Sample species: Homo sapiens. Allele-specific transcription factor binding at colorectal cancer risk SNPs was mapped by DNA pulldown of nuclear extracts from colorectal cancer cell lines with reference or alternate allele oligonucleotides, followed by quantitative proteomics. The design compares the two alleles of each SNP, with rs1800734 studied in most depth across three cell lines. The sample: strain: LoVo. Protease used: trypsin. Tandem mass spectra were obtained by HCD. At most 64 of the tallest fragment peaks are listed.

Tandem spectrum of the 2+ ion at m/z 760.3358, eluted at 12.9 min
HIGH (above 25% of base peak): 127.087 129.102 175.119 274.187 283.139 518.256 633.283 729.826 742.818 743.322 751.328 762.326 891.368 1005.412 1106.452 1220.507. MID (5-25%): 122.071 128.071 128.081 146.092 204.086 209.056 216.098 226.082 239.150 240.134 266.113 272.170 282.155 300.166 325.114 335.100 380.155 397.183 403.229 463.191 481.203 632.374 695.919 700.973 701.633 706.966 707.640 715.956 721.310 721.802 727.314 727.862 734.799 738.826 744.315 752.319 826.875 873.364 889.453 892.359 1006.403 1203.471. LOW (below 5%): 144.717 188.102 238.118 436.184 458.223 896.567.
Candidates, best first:
1) (carb)-QKNTNEEDDEVR - 0.99
Modified residues: carbamylation on the N-terminus
Share of listed intensity explained: 52%
Backbone bonds with an ion: 10 of 11
Neutral mass: 1518.657 Da
Stretches of unproven order: Q1-K2
Fragment matches: 175.119 is y(1)+; 274.187 is y(2)+; 403.229 is y(3)+; 518.256 is y(4)+; 633.283 is y(5)+; 762.326 is y(6)+; 891.368 is y(7)+; 1005.412 is y(8)+; 1106.452 is y(9)+; 1220.507 is y(10)+; 300.166 is b(2)+; 744.315 is y(6)-H2O+; 873.364 is y(7)-H2O+; 1203.471 is y(10)-NH3+; 282.155 is b(2)-H2O+; 283.139 is b(2)-NH3+; 397.183 is b(3)-NH3+; 272.170 is a(2)+; 751.328 is prec-H2O++; 188.102 is NT-CO internal; 216.098 is NT internal